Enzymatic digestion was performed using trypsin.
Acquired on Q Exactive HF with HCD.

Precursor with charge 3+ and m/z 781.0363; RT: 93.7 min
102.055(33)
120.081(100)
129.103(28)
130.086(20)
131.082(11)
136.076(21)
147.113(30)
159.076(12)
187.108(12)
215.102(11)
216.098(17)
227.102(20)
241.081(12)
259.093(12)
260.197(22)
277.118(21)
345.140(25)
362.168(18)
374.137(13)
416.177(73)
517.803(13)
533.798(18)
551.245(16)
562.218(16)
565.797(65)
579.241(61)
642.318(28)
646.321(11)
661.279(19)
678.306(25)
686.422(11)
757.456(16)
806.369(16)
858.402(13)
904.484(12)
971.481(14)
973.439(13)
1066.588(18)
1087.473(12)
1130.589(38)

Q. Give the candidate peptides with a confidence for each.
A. (cam)-TGEAYVQFEEPEM(ox)ANQALLK, 85%; alternatively something else, 15%

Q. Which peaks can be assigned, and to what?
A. {"147.11": "y1", "260.20": "y2", "686.42": "y6", "757.46": "y7", "904.48": "y8", "1130.59": "y10", "565.80": "y10++", "159.08": "b1", "216.10": "b2", "345.14": "b3", "416.18": "b4", "579.24": "b5", "678.31": "b6", "806.37": "b7", "129.10": "y1-H2O", "130.09": "y1-NH3", "1066.59": "y10-CH4SO", "533.80": "y10-CH4SO++", "131.08": "a1", "551.25": "a5", "227.10": "internal-EP", "241.08": "internal-EE-H2O", "259.09": "internal-EE", "277.12": "internal-FE", "374.14": "internal-PEM(ox)", "102.06": "immonium E", "120.08": "immonium F", "136.08": "immonium Y"}

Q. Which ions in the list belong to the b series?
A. b1, b2, b3, b4, b5, b6 and b7.

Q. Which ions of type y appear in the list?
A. y1, y2, y6, y7, y8 and y10.

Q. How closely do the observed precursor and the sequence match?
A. The theoretical m/z is 781.0387, which gives an error of -3.1 ppm.

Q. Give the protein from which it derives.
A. G-rich sequence factor 1 (GRSF1, Q12849), residues 290 to 309.